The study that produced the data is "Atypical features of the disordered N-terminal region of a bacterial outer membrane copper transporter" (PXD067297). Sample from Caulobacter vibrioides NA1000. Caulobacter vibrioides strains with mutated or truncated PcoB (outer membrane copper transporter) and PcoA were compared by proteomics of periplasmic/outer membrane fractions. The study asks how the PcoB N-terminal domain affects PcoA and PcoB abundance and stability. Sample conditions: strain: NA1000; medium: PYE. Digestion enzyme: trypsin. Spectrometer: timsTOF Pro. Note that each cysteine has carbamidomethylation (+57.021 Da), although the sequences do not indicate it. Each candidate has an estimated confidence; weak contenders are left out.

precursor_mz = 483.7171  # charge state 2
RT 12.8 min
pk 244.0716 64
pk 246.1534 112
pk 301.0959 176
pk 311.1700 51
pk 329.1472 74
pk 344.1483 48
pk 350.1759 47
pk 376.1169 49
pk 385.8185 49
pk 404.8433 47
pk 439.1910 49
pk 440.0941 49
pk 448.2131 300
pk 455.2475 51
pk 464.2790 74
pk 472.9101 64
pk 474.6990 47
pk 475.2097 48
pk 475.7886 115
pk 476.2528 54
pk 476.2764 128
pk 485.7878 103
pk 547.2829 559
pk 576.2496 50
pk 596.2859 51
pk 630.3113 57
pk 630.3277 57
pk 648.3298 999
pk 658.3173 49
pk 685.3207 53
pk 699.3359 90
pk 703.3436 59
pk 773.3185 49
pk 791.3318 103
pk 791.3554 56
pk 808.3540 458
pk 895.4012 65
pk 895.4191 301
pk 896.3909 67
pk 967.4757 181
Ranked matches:
  ASCTVSDAR 99%
Modifications: only the fixed ones
Chemical formula: C36H63N13O16S
Share of listed intensity explained: 57%
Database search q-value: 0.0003
Observed mass: 965.420 Da
Residues the ladder does not order: S6-D7, A8-R9
Peaks accounted for:
pk 244.0716 64 (?)
pk 246.1534 112 (y2)
pk 301.0959 176 (b3-18)
pk 311.1700 51 (?)
pk 329.1472 74 (?)
pk 344.1483 48 (?)
pk 350.1759 47 (?)
pk 376.1169 49 (?)
pk 385.8185 49 (?)
pk 404.8433 47 (?)
pk 439.1910 49 (y8-18^2)
pk 440.0941 49 (?)
pk 448.2131 300 (y4)
pk 455.2475 51 (?)
pk 464.2790 74 (?)
pk 472.9101 64 (?)
pk 474.6990 47 (?)
pk 475.2097 48 (prec-17^2)
pk 475.7886 115 (?)
pk 476.2528 54 (?)
pk 476.2764 128 (?)
pk 485.7878 103 (?)
pk 547.2829 559 (y5)
pk 576.2496 50 (?)
pk 596.2859 51 (?)
pk 630.3113 57 (?)
pk 630.3277 57 (y6-18)
pk 648.3298 999 (y6)
pk 658.3173 49 (?)
pk 685.3207 53 (?)
pk 699.3359 90 (?)
pk 703.3436 59 (?)
pk 773.3185 49 (?)
pk 791.3318 103 (y7-17)
pk 791.3554 56 (?)
pk 808.3540 458 (y7)
pk 895.4012 65 (y8)
pk 895.4191 301 (?)
pk 896.3909 67 (?)
pk 967.4757 181 (?)